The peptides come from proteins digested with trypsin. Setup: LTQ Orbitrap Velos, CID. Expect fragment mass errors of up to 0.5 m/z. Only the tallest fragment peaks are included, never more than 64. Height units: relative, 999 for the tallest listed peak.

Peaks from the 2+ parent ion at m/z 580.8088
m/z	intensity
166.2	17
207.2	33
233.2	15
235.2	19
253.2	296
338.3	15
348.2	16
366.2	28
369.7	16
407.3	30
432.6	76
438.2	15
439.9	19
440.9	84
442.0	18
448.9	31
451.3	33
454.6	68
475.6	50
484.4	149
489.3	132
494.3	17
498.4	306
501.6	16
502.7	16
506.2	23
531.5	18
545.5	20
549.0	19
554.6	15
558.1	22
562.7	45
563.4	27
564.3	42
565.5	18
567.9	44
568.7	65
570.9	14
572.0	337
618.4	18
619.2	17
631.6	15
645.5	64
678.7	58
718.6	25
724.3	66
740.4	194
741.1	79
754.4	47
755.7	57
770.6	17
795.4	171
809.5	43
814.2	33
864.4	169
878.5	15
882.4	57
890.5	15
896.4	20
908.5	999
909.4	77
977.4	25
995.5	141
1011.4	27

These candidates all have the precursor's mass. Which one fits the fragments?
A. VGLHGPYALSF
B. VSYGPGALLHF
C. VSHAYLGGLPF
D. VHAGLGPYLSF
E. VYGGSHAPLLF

A, peptide VGLHGPYALSF. Number of matched b and y ions: 13 for A, 6 for B, 5 for C, 9 for D and 7 for E.

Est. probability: 0.99
Fragment annotation: {"253.2": "y2", "366.2": "y3", "407.3": "b4", "489.3": "b10-H2O^2", "498.4": "b10^2", "572.0": "p-H2O^2", "724.3": "b7", "754.4": "y7", "795.4": "b8", "908.5": "b9", "909.4": "b9 iso1", "977.4": "b10-H2O", "995.5": "b10"}